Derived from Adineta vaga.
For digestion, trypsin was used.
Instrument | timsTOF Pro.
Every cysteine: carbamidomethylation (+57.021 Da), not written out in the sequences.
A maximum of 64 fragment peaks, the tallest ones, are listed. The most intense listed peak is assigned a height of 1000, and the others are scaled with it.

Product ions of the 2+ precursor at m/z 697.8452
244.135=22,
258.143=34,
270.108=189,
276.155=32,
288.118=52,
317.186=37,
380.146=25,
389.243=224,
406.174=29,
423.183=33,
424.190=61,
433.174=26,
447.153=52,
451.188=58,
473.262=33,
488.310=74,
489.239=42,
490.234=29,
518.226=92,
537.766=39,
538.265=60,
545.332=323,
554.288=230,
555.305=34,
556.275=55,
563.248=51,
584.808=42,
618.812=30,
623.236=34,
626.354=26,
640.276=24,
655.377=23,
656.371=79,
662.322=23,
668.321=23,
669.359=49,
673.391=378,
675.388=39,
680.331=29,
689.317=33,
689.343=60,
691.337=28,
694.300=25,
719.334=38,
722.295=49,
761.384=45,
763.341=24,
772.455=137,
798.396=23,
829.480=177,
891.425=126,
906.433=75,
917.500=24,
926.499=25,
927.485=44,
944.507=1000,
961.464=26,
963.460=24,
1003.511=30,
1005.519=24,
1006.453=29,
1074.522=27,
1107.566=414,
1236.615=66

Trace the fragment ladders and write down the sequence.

The 2+ precursor ion, m/z 697.8452, has neutral mass 1393.676 Da.

y ladder, starting at 19.018 for water plus a proton, read from the C-terminus:
y2 276.155: +257.137 = a gap that fits E + K, or R + T (order open)
y3 389.243: +113.088 = L/I
y4 488.310: +99.067 = V
y5 545.332: +57.022 = G
y6 673.391: +128.059 = Q
y7 772.455: +99.064 = V
y8 829.480: +57.025 = G
y9 944.507: +115.027 = a gap consistent with D
y10 1107.566: +163.059 = Y
y11 1236.615: +129.049 = E
Remainder from the last y ion to MH+: 158.07 = a gap that fits A + S, or G + T (order open)

Series: b; read from: N-terminus; start: a proton (1.007):
b? 288.118: +287.111 = a gap that fits T + W (order open)
b? 451.188: +163.070 = Y
b? 623.236: +172.048 = a gap that fits D + G (order open)
b? 722.295: +99.059 = V
b? 1006.453: +284.158 = a gap that fits Q + R (order open)
Final b -> MH+ less water: 370.22 = a gap, left open

The steps fix [158.07 Da]EY[115.027 Da]GVQGVL[257.137 Da], where a mass stands for residues that they leave open. L = Leu or Ile.

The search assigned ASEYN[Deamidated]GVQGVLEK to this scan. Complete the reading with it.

158.07 = AS (calculated 158.069)
115.027 = N[Deamidated] (calculated 115.027)
257.137 = EK (calculated 257.138)
The peptide's calculated mass is 1393.673 Da.

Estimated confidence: confident, 99%
Assigned peaks: 276.155: y2, 389.243: y3, 488.310: y4, 545.332: y5, 673.391: y6, 772.455: y7, 829.480: y8, 944.507: y9, 1107.566: y10, 554.288: y10^2+, 1236.615: y11, 618.812: y11^2+, 662.322: y12^2+, 288.118: b3, 451.188: b4, 623.236: b6, 722.295: b7, 1006.453: b10, 258.143: y2-H2O, 655.377: y6-H2O, 656.371: y6-NH3, 926.499: y9-H2O, 927.485: y9-NH3, 270.108: b3-H2O, 433.174: b4-H2O, 689.343: precursor-NH3^2+, 380.146: SEY internal